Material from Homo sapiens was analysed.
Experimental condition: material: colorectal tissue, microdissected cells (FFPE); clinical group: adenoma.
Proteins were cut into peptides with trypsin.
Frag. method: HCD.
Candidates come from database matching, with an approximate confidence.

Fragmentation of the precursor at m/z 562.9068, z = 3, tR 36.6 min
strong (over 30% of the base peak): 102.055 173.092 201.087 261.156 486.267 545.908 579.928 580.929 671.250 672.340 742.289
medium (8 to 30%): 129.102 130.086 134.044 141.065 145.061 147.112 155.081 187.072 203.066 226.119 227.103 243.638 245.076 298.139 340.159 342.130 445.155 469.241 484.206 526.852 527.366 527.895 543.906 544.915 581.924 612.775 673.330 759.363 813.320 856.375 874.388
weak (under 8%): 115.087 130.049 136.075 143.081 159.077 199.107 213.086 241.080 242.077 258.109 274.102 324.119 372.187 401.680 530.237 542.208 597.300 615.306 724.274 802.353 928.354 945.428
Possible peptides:
1. AEEDPEAADSGEPQNK, probability 99%
Modified residues: none
Molecular formula: C67H103N19O32
Monoisotopic mass: 1685.7017 Da
Precursor mass error: -1.8 ppm
Matched intensity: 66%
Protein match: Telomeric repeat-binding factor 2-interacting protein 1 (TERF2IP, Q9NYB0)
Position in protein: 213-228
Organism: Homo sapiens
Precursor neutral mass: 1685.699 Da
Annotation: {"147.112": "y(1)", "261.156": "y(2)", "486.267": "y(4)", "243.638": "y(4)^2", "615.306": "y(5)", "759.363": "y(7)", "874.388": "y(8)", "945.428": "y(9)", "201.087": "b(2)", "445.155": "b(4)", "542.208": "b(5)", "671.250": "b(6)", "742.289": "b(7)", "813.320": "b(8)", "928.354": "b(9)", "129.102": "y(1)-H2O", "130.086": "y(1)-NH3", "372.187": "y(3)-NH3", "469.241": "y(4)-NH3", "597.300": "y(5)-H2O", "856.375": "y(8)-H2O", "612.775": "y(12)-H2O^2", "724.274": "b(7)-H2O", "173.092": "a(2)", "115.087": "internal AA-CO", "143.081": "internal AA", "145.061": "internal SG", "159.077": "internal AD-CO", "187.072": "internal AD", "199.107": "internal PE-CO", "203.066": "internal DS", "213.086": "internal DP", "226.119": "internal PQ", "227.103": "internal PE", "245.076": "internal ED", "258.109": "internal AAD", "274.102": "internal ADS", "298.139": "internal PEA", "324.119": "internal EDP-H2O", "340.159": "internal PQN", "342.130": "internal EDP", "484.206": "internal PEAAD", "102.055": "imm. E"}